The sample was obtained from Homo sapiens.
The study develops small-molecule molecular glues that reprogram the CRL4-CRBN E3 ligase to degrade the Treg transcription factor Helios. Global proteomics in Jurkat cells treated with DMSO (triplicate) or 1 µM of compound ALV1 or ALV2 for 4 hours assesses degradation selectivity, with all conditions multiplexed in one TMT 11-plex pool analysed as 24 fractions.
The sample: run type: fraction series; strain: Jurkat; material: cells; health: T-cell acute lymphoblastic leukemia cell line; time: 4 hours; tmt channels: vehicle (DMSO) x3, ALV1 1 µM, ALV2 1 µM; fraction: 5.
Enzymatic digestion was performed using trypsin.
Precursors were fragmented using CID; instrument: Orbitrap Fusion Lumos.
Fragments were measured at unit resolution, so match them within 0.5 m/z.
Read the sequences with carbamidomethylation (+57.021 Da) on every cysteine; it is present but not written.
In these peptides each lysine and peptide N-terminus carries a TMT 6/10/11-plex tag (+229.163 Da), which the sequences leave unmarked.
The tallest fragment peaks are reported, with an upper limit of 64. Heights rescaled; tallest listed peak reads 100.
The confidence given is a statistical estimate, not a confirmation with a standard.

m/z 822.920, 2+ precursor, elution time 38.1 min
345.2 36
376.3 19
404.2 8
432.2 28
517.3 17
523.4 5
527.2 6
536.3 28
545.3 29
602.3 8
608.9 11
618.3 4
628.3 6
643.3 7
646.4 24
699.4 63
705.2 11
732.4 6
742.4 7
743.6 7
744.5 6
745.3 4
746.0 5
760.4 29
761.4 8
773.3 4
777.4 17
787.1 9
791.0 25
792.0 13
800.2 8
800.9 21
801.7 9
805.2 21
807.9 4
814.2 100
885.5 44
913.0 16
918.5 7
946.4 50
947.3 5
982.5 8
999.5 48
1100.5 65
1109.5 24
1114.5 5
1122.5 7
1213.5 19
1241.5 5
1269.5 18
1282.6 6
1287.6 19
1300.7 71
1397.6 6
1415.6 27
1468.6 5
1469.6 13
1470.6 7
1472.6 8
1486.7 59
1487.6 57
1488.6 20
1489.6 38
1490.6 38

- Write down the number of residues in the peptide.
  10 residues long.

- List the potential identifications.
  1. DSLTNGEYCK | almost certain, 99%

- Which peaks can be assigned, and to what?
  y_1+ +K: 376.3
y_2+ +C: 536.3
y_3+ +Y: 699.4
y_5+ +GE: 885.5
y_6+ +N: 999.5
y_7+ +T: 1100.5
y_8+ +L: 1213.5
y_9+ +S: 1300.7
b_1+ +D: 345.2
b_2+ +S: 432.2
b_3+ +L: 545.3
b_4+ +T: 646.4
b_5+ +N: 760.4
b_7+ +GE: 946.4
b_8+ +Y: 1109.5
b_9+ +C: 1269.5
y_6-NH3+: 982.5
y_9-H2O+: 1282.6
b_3-H2O+: 527.2
b_4-H2O+: 628.3
b_5-H2O+: 742.4
a_2+: 404.2
a_3+: 517.3
a_4+: 618.3
a_5+: 732.4
a_7+: 918.5
a_9+: 1241.5
precursor-H2O++: 814.2
b_5+ 13C: 761.4
b_7+ 13C: 947.3

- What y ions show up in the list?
  y1, y2, y3, y5, y6, y7, y8 and y9.

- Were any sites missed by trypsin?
  None.

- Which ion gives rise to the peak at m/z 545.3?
  Ion b_3+ is the peak at m/z 545.3: the first 3 residues (DSL), charge 1+.

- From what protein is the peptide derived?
  Sulfate transporter (SLC26A2, P50443), residues 692 to 701.